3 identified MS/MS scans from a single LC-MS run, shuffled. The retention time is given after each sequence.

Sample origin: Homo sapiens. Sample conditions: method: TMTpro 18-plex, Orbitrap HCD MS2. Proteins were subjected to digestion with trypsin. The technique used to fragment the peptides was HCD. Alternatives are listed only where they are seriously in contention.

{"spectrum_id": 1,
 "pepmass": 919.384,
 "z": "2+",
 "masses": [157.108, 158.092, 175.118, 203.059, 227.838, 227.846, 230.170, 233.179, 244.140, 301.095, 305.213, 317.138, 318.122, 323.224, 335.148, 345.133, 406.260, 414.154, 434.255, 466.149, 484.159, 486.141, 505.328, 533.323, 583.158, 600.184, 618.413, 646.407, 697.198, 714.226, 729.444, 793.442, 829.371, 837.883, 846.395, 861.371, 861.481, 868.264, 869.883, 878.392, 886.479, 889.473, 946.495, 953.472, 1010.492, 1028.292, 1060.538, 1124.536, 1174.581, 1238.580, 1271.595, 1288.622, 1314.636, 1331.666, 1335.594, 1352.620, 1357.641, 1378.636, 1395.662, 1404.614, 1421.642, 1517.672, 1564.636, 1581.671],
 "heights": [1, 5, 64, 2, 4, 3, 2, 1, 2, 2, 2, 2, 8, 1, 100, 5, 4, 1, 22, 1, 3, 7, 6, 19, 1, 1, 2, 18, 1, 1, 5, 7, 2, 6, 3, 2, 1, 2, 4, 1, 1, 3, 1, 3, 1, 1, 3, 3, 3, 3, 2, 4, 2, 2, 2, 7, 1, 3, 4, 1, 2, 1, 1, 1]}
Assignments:
  175.118 y1
  335.148 y2
  486.141 y3
  600.184 y4
  714.226 y5
  434.255 b1
  533.323 b2
  646.407 b3
  793.442 b4
  953.472 b5
  1010.492 b6
  1124.536 b7
  1238.580 b8
  1352.620 b9
  157.108 y1-18
  158.092 y1-17
  317.138 y2-18
  318.122 y2-17
  583.158 y4-17
  697.198 y5-17
  868.264 y7-17
  1028.292 y8-17
  729.444 b4-64
  889.473 b5-64
  946.495 b6-64
  1060.538 b7-64
  1174.581 b8-64
  1288.622 b9-64
  1335.594 b9-17
  406.260 a1
  505.328 a2
  618.413 a3
  305.213 intact tag
Top candidate: (+304.21)-EVLM(+15.99)C(+57.02)GNNNC(+47.98)C(+57.02)R
Est. probability: 0.90
Recorded at 111.1 min

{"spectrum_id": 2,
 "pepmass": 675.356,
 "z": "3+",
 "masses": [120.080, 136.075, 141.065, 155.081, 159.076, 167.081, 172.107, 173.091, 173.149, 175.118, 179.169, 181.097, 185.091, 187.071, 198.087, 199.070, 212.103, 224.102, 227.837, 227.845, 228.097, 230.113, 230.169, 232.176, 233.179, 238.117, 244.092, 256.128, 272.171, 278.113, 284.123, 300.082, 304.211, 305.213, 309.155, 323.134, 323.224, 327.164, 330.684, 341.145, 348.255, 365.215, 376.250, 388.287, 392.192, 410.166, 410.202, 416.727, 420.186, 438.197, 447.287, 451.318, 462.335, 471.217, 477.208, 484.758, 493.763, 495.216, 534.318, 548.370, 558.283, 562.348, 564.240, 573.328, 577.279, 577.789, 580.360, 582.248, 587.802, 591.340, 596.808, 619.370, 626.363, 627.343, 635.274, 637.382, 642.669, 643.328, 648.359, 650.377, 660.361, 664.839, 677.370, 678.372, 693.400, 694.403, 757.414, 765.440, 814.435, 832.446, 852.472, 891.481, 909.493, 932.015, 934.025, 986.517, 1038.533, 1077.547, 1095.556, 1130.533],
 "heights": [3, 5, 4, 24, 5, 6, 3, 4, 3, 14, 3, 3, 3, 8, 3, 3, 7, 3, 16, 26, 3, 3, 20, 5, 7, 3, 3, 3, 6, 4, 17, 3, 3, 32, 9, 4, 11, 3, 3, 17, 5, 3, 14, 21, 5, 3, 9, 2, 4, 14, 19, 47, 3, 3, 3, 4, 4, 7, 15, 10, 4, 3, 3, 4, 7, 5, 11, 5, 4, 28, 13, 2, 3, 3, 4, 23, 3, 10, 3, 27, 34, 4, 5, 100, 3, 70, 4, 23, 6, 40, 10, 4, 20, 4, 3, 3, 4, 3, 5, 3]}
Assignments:
  451.318 y1
  580.360 y2
  637.382 y3
  694.403 y4
  765.440 y5
  852.472 y6
  909.493 y7
  1038.533 y8
  1095.556 y9
  596.808 y10^2
  376.250 b1
  447.287 b2
  534.318 b3
  591.340 b4
  678.372 b5
  832.446 b7
  986.517 b9
  562.348 y2-18
  619.370 y3-18
  677.370 y4-17
  891.481 y7-18
  1077.547 y9-18
  587.802 y10-18^2
  664.839 y12-18^2
  573.328 b4-18
  660.361 b5-18
  757.414 b6-18
  814.435 b7-18
  348.255 a1
  650.377 a5
  141.065 internal AS-18
  155.081 internal PG
  159.076 internal AS
  167.081 internal SP-18
  185.091 internal SP
  187.071 internal GE
  212.103 internal GPG
  244.092 internal GEG
  284.123 internal PGE
  309.155 internal PGPG
  341.145 internal GPGE
  438.197 internal PGPGE
  495.216 internal PGPGEG
  305.213 intact tag
Top candidate: (+304.21)-AASGSPGPGEGSAGGEK(+304.21)
Est. probability: 0.99
Recorded at 92.8 min

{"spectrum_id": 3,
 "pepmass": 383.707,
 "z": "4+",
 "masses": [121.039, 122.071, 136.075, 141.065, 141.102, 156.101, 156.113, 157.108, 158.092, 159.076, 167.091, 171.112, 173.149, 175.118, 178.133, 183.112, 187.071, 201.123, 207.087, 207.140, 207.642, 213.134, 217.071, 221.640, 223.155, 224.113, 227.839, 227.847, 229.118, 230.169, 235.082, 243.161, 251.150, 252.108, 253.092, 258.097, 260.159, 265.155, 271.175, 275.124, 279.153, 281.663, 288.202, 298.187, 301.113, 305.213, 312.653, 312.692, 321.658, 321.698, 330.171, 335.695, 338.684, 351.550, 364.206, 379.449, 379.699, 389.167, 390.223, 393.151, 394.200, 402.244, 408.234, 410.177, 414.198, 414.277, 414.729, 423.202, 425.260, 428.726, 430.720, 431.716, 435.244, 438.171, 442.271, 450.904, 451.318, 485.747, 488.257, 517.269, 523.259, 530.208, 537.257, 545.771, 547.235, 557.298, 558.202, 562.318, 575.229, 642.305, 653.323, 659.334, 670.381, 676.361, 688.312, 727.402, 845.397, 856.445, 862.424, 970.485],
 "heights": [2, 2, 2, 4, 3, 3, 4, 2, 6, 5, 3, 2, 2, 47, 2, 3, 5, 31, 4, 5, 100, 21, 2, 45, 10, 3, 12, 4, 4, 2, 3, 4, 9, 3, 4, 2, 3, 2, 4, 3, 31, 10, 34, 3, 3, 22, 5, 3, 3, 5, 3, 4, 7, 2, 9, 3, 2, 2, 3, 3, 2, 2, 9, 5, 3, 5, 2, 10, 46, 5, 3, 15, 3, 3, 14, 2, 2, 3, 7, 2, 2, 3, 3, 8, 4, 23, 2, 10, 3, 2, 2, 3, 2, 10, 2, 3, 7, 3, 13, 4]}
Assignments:
  175.118 y1
  288.202 y2
  425.260 y3
  213.134 y3^2
  562.318 y4
  281.663 y4^2
  676.361 y5
  338.684 y5^2
  862.424 y7
  431.716 y7^2
  488.257 y8^2
  545.771 y9^2
  442.271 b1
  221.640 b1^2
  557.298 b2
  279.153 b2^2
  670.381 b3
  335.695 b3^2
  727.402 b4
  364.206 b4^2
  856.445 b5
  428.726 b5^2
  970.485 b6
  485.747 b6^2
  157.108 y1-18
  158.092 y1-17
  271.175 y2-17
  408.234 y3-17
  659.334 y5-17
  330.171 y5-17^2
  394.200 y6-18^2
  845.397 y7-17
  423.202 y7-17^2
  537.257 y9-17^2
  414.277 a1
  379.449 precursor-17^4
  159.076 internal GE-28
  171.112 internal LG
  187.071 internal GE
  201.123 internal DL-28
  223.155 internal HL-28
  224.113 internal NH-28
  229.118 internal DL
  251.150 internal HL
  252.108 internal NH
  275.124 internal HH
  301.113 internal GEN
  389.167 internal NHH
  414.198 internal LGEN
  438.171 internal GENH
  305.213 intact tag
  379.699 precursor-17^4 isotope
Top candidate: (+304.21)-HDLGENHHLR
Est. probability: 0.99
Recorded at 60.2 min